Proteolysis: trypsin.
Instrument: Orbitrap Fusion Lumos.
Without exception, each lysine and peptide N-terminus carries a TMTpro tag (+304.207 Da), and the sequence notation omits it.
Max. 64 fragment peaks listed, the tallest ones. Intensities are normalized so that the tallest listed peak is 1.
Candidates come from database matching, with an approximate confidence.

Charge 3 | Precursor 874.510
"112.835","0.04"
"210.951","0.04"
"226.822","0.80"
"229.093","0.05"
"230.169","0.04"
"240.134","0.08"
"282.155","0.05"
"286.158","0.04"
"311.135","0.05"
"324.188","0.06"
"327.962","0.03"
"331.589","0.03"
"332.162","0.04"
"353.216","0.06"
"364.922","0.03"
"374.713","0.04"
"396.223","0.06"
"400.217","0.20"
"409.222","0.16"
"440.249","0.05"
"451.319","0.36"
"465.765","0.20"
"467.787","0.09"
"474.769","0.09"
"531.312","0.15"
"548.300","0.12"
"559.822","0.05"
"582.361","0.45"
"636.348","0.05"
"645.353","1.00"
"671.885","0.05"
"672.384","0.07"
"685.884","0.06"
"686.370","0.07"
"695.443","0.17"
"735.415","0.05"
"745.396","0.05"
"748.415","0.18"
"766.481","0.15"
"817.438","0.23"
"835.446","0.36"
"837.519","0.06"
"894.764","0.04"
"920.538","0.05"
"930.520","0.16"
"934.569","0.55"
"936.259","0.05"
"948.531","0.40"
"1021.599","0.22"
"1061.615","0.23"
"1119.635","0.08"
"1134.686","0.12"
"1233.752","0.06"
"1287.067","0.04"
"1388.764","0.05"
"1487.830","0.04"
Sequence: ENVTSIIGNGVVLSPAALMK (99%)
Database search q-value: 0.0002
Neutral mass: 2620.508 Da
Order taken from the database: E1-N2, V3-T4, G8-V11
Marked peaks: 934.569 y6 | 582.361 y2 | 948.531 b6 | 451.319 y1 | 835.446 b5 | 817.438 b5-H2O | 1061.615 b7 | 1021.599 y7 | 748.415 b4 | 695.443 y3 | 930.520 b6-H2O | 766.481 y4 | 1134.686 y8 | 548.300 b2 | 467.787 y6²⁺ | 240.134 internal PAA | 837.519 y5 | 1233.752 y9 | 353.216 internal PAAL | 229.093 internal GNG | 920.538 a6 | 1388.764 b11 | 1487.830 b12